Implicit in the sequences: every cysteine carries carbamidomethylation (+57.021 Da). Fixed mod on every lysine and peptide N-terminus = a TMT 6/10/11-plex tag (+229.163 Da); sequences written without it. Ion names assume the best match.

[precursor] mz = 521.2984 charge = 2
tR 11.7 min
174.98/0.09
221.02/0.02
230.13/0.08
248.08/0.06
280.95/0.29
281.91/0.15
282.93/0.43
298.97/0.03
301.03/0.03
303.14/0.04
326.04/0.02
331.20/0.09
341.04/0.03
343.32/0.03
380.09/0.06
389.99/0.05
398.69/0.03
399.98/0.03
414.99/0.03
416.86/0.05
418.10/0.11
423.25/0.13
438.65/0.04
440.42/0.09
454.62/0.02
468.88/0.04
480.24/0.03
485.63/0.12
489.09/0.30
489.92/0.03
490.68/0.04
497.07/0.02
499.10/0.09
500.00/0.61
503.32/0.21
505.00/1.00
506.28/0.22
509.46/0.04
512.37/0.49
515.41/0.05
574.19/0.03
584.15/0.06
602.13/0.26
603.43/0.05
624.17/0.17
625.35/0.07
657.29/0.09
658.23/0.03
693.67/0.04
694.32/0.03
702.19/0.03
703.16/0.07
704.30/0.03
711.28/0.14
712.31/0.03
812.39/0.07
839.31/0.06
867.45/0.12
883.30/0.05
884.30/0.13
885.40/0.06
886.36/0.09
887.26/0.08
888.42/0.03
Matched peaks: 174.98 [y1], 303.14 [a1], 326.04 [y3-NH3], 331.20 [b1], 418.10 [b2], 497.07 [b3-H2O], 512.37 [p-H2O++], 584.15 [b4-H2O], 602.13 [b4], 624.17 [y6], 625.35 [y6 13C], 694.32 [y7-NH3], 711.28 [y7], 712.31 [y7 13C], 867.45 [b7]
Interpretation: TSPSPPAR, 95%
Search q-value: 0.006; Taxon: Mus musculus; Observed mass: 1040.582 Da; Order taken from the database: P3-S4, P5-A7

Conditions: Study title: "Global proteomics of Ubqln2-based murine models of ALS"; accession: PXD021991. Organisms in this study: Homo sapiens and Mus musculus. Sample conditions: material: hippocampus; tmt channels: Ubqln2 knockout and wild type littermates mixed; method: TMT10-plex SPS-MS3, Orbitrap Fusion; fraction: 9. The proteins had been digested by trypsin. Acquired with CID fragmentation. Fragment masses are of low resolution, good to about 0.5 m/z.